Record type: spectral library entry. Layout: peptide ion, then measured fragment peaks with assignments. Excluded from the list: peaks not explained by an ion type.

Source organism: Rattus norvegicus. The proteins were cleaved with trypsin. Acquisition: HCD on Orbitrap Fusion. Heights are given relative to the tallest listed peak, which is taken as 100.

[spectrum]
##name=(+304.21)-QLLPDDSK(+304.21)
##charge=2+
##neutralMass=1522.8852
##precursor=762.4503
Product m/z & Rel. Int. & Ion \\
305.214 & 55 & whole tag \\
405.278 & 18 & a1 \\
433.273 & 100 & b1 \\
451.320 & 25 & y1 \\
518.362 & 19 & a2 \\
538.352 & 43 & y2 \\
546.357 & 84 & b2 \\
631.446 & 15 & a3 \\
653.378 & 26 & y3 \\
659.440 & 73 & b3 \\
753.935 & 4 & precursor-NH3++ \\
865.458 & 95 & y5 \\
871.518 & 12 & b5 \\
978.541 & 15 & y6 \\
986.547 & 13 & b6 \\
1091.623 & 9 & y7 \\
P(correct): 0.98

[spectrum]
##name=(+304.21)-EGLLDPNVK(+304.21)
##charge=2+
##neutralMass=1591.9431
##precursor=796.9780
Product m/z & Rel. Int. & Ion \\
185.092 & 2 & internal-DP-CO \\
212.103 & 6 & internal-PN \\
213.087 & 1 & internal-DP \\
305.214 & 19 & whole tag \\
311.171 & 3 & internal-PNV \\
327.129 & 2 & internal-DPN \\
381.246 & 1 & y4++ \\
406.262 & 7 & a1 \\
434.257 & 24 & b1 \\
451.320 & 43 & y1 \\
491.278 & 15 & b2 \\
550.388 & 14 & y2 \\
576.367 & 13 & a3 \\
604.362 & 31 & b3 \\
647.405 & 1 & y3-NH3 \\
664.431 & 5 & y3 \\
689.452 & 3 & a4 \\
717.446 & 15 & b4 \\
743.474 & 2 & y4-H2O \\
744.457 & 3 & y4-NH3 \\
761.484 & 100 & y4 \\
788.470 & 2 & precursor-NH3++ \\
814.463 & 2 & b5-H2O \\
832.473 & 81 & b5 \\
876.511 & 12 & y5 \\
989.594 & 4 & y6 \\
1043.569 & 5 & b7 \\
1114.643 & 2 & a8 \\
1142.639 & 4 & b8 \\
1159.699 & 4 & y8 \\
P(correct): 0.99

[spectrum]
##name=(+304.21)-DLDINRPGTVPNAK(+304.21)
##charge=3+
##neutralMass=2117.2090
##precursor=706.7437
Product m/z & Rel. Int. & Ion \\
238.119 & 15 & internal-PGT-H2O \\
256.129 & 17 & internal-PGT \\
283.140 & 8 & internal-PNA \\
305.215 & 41 & whole tag \\
367.230 & 11 & y4++ \\
384.236 & 8 & internal-INR \\
420.242 & 64 & b1 \\
451.320 & 44 & y1 \\
505.331 & 6 & a2 \\
516.294 & 20 & b6++ \\
522.357 & 27 & y2 \\
533.326 & 14 & b2 \\
636.400 & 9 & y3 \\
643.855 & 6 & b9++ \\
648.353 & 100 & b3 \\
679.393 & 14 & y10++ \\
693.389 & 7 & b10++ \\
693.891 & 7 & b10++ isotope \\
733.453 & 98 & y4 \\
735.940 & 33 & y11++ \\
736.441 & 47 & y11++ isotope \\
761.437 & 20 & b4 \\
832.523 & 8 & y5 \\
849.995 & 23 & y13++ \\
850.496 & 37 & y13++ isotope \\
1014.555 & 12 & b6-NH3 \\
1031.581 & 6 & b6 \\
1087.643 & 15 & y8 \\
1357.779 & 13 & y10 \\
1385.772 & 6 & b10 \\
1386.775 & 7 & b10 isotope \\
P(correct): 0.99

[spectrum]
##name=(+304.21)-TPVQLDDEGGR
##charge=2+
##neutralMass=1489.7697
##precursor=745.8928
Product m/z & Rel. Int. & Ion \\
158.092 & 19 & y1-NH3 \\
169.133 & 7 & internal-PV-CO \\
175.119 & 27 & y1 \\
197.128 & 7 & internal-PV \\
215.114 & 5 & y2-NH3 \\
232.140 & 6 & y2 \\
244.093 & 3 & internal-EGG \\
272.135 & 8 & y3-NH3 \\
289.162 & 49 & y3 \\
305.214 & 34 & whole tag \\
325.187 & 24 & internal-PVQ \\
357.177 & 4 & internal-QLD \\
378.267 & 26 & a1 \\
400.194 & 9 & y4-H2O \\
401.178 & 5 & y4-NH3 \\
406.262 & 84 & b1 \\
418.204 & 100 & y4 \\
438.271 & 5 & internal-PVQL \\
516.205 & 5 & y5-NH3 \\
533.231 & 74 & y5 \\
553.298 & 7 & internal-PVQLD \\
574.388 & 5 & a3 \\
602.383 & 19 & b3 \\
631.231 & 4 & y6-NH3 \\
648.258 & 9 & y6 \\
668.325 & 6 & internal-PVQLDD \\
730.441 & 16 & b4 \\
736.888 & 5 & precursor-H2O++ \\
761.342 & 6 & y7 \\
843.525 & 4 & b5 \\
872.373 & 3 & y8-NH3 \\
889.400 & 9 & y8 \\
958.553 & 7 & b6 \\
988.470 & 4 & y9 \\
1068.496 & 5 & y10-NH3 \\
1073.578 & 6 & b7 \\
1085.521 & 65 & y10 \\
P(correct): 0.99